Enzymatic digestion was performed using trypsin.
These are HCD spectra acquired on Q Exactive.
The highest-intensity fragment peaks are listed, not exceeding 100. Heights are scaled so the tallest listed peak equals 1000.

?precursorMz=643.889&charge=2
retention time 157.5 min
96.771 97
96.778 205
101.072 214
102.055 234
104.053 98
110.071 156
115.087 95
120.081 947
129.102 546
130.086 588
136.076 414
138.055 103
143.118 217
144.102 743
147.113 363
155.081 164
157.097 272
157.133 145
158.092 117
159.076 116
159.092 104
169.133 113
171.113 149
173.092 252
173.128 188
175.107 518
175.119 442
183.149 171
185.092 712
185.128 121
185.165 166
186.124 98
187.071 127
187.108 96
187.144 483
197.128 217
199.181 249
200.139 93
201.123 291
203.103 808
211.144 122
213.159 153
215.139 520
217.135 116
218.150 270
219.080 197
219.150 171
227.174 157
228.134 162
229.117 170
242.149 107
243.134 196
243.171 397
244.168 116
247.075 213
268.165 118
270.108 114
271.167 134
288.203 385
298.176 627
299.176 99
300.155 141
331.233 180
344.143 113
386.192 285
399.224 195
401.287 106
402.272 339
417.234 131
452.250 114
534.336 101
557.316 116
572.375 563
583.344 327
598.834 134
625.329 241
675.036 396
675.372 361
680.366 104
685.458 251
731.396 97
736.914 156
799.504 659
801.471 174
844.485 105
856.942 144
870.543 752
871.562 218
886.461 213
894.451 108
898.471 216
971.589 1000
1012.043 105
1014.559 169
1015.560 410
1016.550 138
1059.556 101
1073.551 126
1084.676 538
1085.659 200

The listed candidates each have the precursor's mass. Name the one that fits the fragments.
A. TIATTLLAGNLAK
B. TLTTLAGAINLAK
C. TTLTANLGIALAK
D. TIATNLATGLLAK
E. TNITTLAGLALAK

C: TTLTANLGIALAK. Matched ions (b and y): 5 for A, 7 for B, 12 for C, 4 for D and 5 for E.

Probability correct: 99%
Peak annotations: 129.102 = y(1)-H2O, 130.086 = y(1)-NH3, 147.113 = y(1), 175.107 = a(2), 185.092 = b(2)-H2O, 200.139 = y(2)-H2O, 201.123 = y(2)-NH3, 203.103 = b(2), 218.150 = y(2), 242.149 = internal GIA, 298.176 = b(3)-H2O, 299.176 = internal ANL, 331.233 = y(3), 399.224 = b(4)-H2O, 402.272 = y(4), 417.234 = b(4), 572.375 = y(6), 685.458 = y(7), 799.504 = y(8), 870.543 = y(9), 971.589 = y(10), 1084.676 = y(11)